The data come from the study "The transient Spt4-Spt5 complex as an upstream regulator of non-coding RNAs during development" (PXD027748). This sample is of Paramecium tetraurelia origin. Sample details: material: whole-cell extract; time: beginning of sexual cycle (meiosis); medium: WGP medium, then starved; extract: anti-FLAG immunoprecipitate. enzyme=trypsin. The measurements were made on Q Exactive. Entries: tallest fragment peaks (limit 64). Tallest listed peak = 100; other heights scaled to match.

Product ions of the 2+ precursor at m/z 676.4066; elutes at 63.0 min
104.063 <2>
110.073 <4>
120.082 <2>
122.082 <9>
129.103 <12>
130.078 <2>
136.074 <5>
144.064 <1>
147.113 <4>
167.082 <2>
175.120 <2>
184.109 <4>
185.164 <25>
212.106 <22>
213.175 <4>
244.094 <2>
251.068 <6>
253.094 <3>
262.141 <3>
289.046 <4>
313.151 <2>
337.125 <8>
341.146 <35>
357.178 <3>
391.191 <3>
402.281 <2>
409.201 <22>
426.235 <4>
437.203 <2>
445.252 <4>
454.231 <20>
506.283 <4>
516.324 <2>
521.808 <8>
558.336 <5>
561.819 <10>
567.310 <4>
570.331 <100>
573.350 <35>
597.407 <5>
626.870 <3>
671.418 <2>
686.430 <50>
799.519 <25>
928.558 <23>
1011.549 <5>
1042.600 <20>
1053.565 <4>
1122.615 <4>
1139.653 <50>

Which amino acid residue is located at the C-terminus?
Lysine, K.

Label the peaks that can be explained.
147.113 y1 +K, 402.281 y3 +VR, 516.324 y4 +N, 573.350 y5 +G, 686.430 y6 +I, 799.519 y7 +I, 928.558 y8 +E, 1042.600 y9 +N, 521.808 y9++, 1139.653 y10 +P, 570.331 y10++, 626.870 y11++ +I, 129.103 y1-H2O, 1122.615 y10-NH3, 561.819 y10-NH3++, 185.164 a2, 244.094 int. NE, 341.146 int. PNE, 357.178 int. NEI, 454.231 int. IPNE, 567.310 int. PNEII

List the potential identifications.
VIPNEIIGNVRK [high]

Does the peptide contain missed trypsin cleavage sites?
Missed sites: 1, after R11.

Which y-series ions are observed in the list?
y1, y3, y4, y5, y6, y7, y8, y9, y10 and y11.